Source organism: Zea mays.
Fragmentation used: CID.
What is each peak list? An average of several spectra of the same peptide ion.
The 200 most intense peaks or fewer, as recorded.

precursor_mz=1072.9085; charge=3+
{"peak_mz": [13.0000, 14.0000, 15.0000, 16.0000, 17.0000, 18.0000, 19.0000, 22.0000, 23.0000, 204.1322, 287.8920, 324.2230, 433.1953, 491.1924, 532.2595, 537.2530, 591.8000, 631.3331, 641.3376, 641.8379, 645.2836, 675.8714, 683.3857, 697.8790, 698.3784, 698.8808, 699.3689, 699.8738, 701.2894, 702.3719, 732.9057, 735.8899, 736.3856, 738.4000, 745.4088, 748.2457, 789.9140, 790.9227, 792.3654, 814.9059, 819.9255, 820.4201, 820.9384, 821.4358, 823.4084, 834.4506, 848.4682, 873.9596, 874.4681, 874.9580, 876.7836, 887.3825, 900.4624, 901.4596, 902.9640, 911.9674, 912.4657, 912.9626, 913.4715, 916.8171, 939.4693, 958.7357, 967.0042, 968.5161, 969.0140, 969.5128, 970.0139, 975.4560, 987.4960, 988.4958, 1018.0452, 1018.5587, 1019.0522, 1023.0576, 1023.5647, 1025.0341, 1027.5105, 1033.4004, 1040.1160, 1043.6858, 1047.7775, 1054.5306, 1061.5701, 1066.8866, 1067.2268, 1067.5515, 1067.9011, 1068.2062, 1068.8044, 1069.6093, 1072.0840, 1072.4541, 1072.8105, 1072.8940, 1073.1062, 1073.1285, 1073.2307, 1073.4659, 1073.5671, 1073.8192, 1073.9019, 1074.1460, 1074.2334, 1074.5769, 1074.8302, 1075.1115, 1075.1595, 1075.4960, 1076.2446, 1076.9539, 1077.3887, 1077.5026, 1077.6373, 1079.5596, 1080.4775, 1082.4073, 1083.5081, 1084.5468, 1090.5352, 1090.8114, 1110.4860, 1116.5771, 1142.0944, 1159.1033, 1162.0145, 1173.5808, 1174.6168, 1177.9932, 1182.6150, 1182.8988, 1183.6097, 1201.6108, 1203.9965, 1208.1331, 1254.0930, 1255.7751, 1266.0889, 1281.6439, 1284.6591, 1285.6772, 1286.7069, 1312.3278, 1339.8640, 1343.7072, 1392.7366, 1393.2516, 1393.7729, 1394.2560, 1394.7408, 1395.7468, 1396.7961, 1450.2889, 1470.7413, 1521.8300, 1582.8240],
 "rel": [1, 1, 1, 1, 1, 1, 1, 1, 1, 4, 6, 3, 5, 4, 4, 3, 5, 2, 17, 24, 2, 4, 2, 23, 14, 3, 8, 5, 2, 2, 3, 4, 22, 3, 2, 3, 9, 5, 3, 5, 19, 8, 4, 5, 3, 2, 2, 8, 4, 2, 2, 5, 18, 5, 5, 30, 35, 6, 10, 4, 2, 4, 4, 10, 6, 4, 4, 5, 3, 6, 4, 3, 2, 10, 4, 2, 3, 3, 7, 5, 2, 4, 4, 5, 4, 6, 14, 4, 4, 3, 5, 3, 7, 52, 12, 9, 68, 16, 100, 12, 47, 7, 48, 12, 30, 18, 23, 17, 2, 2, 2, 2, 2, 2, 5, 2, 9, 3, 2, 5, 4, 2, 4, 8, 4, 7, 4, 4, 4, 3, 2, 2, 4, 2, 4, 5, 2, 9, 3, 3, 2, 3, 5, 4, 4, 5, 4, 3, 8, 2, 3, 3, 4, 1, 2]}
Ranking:
1. NISISHTVSSGVVLPSPAPSIVSSPTAVVNDGK (99%)
Modified residues: none
Peak annotations:
1073.5671,p+++ 2nd isotope
1073.2307,p+++ isotope
1072.8940,p+++
1073.9019,p+++ 3rd isotope
912.4657,y(19)++ isotope
911.9674,y(19)++
641.8379,b(13)++ isotope
697.8790,b(14)++
819.9255,y(17)++
900.4624,y(9)
641.3376,b(13)++
698.3784,b(14)++ isotope
1067.9011,p-H2O+++ 3rd isotope
913.4715,y(19)++ 3rd isotope
968.5161,y(20)++
1281.6439,b(13)
789.9140,b(16)++
1083.5081,b(11)
1159.1033,b(24)++
873.9596,b(18)++
820.4201,y(17)++ isotope
1394.7408,b(14)
1173.5808,y(12)
912.9626,y(19)++ 2nd isotope
969.0140,y(20)++ isotope
1067.5515,p-H2O+++ 2nd isotope
1393.2516,b(29)++ isotope
1066.8866,p-H2O+++
591.8000,b(12)++
433.1953,y(4)
901.4596,y(9) isotope
902.9640,y(19)-H2O++
204.1322,y(2)
969.5128,y(20)++ 2nd isotope
532.2595,y(5)
1393.7729,b(29)++ 2nd isotope
735.8899,y(15)++
970.0139,y(20)++ 3rd isotope
1182.6150,b(12)
1470.7413,y(15)
874.4681,b(18)++ isotope
1067.2268,p-H2O+++ isotope
1018.0452,y(21)++
1392.7366,b(29)++
1174.6168,y(25)-NH3++
1018.5587,y(21)++ isotope
537.2530,int(PSPAPS)
1284.6591,b(27)-H2O++
698.8808,b(14)++ 2nd isotope
987.4960,y(10)
1394.2560,b(29)++ 3rd isotope
1183.6097,b(12) isotope
702.3719,y(7)
874.9580,b(18)++ 2nd isotope
1286.7069,y(13)
939.4693,b(9)
631.3331,y(6)
1019.0522,y(21)++ 2nd isotope
1395.7468,b(14) isotope
834.4506,b(8)-H2O